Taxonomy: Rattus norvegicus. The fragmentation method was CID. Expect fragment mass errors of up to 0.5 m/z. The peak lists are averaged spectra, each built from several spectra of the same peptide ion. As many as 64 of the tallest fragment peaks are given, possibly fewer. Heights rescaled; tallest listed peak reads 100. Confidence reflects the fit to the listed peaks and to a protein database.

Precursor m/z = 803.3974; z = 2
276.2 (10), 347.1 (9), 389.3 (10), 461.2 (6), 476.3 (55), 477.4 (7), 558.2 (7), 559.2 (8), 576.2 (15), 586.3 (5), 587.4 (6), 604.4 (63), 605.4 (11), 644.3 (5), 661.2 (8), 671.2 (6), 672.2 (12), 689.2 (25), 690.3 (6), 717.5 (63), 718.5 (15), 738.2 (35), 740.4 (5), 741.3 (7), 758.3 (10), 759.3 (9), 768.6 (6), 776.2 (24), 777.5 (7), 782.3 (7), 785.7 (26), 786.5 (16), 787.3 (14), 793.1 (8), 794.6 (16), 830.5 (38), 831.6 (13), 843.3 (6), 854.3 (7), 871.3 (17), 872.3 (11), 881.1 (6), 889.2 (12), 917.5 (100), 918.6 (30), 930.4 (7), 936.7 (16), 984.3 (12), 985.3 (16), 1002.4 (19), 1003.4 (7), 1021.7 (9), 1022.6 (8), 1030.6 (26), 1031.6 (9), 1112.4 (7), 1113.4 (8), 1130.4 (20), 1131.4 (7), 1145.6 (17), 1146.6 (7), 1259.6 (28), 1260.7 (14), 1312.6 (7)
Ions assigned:
- y3, 389.3
- b4, 476.3
- b5, 604.4
- b6, 717.5
- b7, 830.5
- b5-H2O, 586.3
- b5-NH3, 587.4
- a5, 576.2
- parent-H2O²⁺, 794.6
- b4+i, 477.4
- b5+i, 605.4
- b6+i, 718.5
- b7+i, 831.6
First choice: E[-18.0106]GFC[+57.0215]QLLQQMKNK (strong, 90%)
Modifications: cyclisation to pyroglutamate on E1 and carbamidomethylation on C4 | Chemical formula: C69H112N20O20S2 | Share of listed intensity explained: 31% | Residues whose order the peaks leave open: E1-C4, Q8-M10, K11-K13